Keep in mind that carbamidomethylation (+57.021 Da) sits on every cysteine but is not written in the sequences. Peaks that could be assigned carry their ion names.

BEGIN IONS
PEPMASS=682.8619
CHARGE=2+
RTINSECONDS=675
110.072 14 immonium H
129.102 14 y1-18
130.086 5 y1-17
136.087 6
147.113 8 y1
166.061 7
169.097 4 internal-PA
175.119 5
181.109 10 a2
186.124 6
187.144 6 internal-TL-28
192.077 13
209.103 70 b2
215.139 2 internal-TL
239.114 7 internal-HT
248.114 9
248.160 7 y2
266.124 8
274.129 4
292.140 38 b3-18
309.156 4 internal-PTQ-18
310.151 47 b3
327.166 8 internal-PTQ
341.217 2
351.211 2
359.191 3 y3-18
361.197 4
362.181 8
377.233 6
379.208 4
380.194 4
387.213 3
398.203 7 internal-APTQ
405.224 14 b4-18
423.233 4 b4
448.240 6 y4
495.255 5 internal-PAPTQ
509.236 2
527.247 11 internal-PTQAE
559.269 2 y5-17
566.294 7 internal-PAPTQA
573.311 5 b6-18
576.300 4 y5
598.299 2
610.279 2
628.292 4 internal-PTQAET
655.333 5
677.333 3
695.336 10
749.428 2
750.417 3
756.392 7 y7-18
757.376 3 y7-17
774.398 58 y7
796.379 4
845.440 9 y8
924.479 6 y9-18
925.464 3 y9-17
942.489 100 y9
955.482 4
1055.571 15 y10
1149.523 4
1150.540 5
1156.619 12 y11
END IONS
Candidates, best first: {"AHTLPAPTQAETK": "99%"}
Calculated mass: 1363.7096 Da | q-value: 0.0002 | Measured neutral mass: 1363.709 Da | Residues whose order the peaks leave open: A1-H2, P7-T8, A10-E11

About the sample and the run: This sample is of Apis mellifera origin. Protein cleavage by trypsin. Acquisition was done on Q Exactive.